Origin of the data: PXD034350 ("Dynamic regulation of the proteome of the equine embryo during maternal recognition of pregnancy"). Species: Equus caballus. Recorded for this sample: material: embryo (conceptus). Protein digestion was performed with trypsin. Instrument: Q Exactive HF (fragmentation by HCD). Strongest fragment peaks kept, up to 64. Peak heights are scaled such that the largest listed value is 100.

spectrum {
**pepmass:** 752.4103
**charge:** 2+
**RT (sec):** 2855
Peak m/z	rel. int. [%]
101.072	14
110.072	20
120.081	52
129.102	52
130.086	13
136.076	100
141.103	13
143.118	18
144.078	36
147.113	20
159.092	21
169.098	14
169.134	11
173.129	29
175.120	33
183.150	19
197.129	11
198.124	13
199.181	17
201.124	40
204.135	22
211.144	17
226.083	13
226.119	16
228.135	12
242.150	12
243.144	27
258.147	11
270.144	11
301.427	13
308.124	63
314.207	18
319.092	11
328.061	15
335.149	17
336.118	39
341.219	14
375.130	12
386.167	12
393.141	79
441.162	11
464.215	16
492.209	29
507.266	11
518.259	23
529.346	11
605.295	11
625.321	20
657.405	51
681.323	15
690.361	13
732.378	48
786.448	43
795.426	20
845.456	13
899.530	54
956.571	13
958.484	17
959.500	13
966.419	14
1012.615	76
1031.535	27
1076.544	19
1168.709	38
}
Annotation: y1+ +R 175.120 | y5+ 529.346 | y7+ +GA 657.405 | y8+ +E 786.448 | y9+ +L 899.530 | y10+ +L 1012.615 | y12+ +GV 1168.709 | b2+ +D[Carbamidomethyl]Y 336.118 | b3+ +G 393.141 | b4+ +V 492.209 | b5+ +L 605.295 | b3-H2O+ 375.130 | a2+ 308.124 | a4+ 464.215 | AGL internal 242.150 | imm(Y) 136.076
Putative peptide: D[Carbamidomethyl]YGVLLEGAGLALR, probability 60%; alternatively [Carbamidomethyl]-DYGVLLEGAGLALR, probability 10%
These differ only in where the modification sits.
Precursor neutral mass: 1502.806 Da